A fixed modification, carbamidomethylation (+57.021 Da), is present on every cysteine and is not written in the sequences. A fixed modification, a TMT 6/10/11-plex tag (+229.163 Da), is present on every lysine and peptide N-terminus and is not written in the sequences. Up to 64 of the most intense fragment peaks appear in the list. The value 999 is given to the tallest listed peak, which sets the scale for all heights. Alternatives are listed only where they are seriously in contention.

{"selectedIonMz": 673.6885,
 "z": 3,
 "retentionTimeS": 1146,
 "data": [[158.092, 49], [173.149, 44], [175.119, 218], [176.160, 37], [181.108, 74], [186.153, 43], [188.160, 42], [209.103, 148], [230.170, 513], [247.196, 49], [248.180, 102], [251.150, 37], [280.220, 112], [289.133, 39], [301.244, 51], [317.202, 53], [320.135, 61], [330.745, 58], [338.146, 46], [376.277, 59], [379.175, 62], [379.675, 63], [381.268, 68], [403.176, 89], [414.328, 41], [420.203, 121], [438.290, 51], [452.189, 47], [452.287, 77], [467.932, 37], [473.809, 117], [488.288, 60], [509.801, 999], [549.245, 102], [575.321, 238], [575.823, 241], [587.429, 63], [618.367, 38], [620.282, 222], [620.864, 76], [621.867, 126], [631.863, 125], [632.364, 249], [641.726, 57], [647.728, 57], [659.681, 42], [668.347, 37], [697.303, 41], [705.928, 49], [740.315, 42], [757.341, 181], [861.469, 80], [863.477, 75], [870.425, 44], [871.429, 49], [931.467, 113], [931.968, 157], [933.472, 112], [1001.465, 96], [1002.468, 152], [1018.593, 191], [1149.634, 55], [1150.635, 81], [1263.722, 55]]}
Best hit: KTTNDMIHAENMR (0.99)
PTMs: only the fixed ones; Formula: C78[13C]8H145N23[15N]2O26S2; Monoisotopic mass: 2018.0443 Da; Precursor mass error: -0.3 ppm; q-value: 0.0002; Source protein: Moesin (Msn, O35763); Neutral mass: 2018.044 Da; Order not fixed by the main ion series: T2-N4, N11-M12
Labelled peaks: {"y1+": 175.119, "y3+": 420.203, "y4+": 549.245, "y5+": 620.282, "y6+": 757.341, "y6++": 379.175, "y7+": 870.425, "y8+": 1001.465, "b1+": 587.429, "b4++": 452.287, "b5+": 1018.593, "b5++": 509.801, "b6+": 1149.634, "b6++": 575.321, "b7++": 631.863, "y1-NH3+": 158.092, "y2-NH3+": 289.133, "y3-NH3+": 403.176, "y6-NH3+": 740.315, "int(HA-CO)": 181.108, "int(HA)": 209.103, "int(IH)": 251.150, "int(HAE-H2O)": 320.135, "int(HAE)": 338.146, "int(HAEN)": 452.189, "intact tag": 230.170, "b6++ iso1": 575.823}

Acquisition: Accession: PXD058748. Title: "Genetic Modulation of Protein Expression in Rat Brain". Sample: Rattus norvegicus. Recorded for this sample: material: whole brain. Protein digestion was performed with trypsin. Instrument: Orbitrap Fusion (fragmentation by HCD).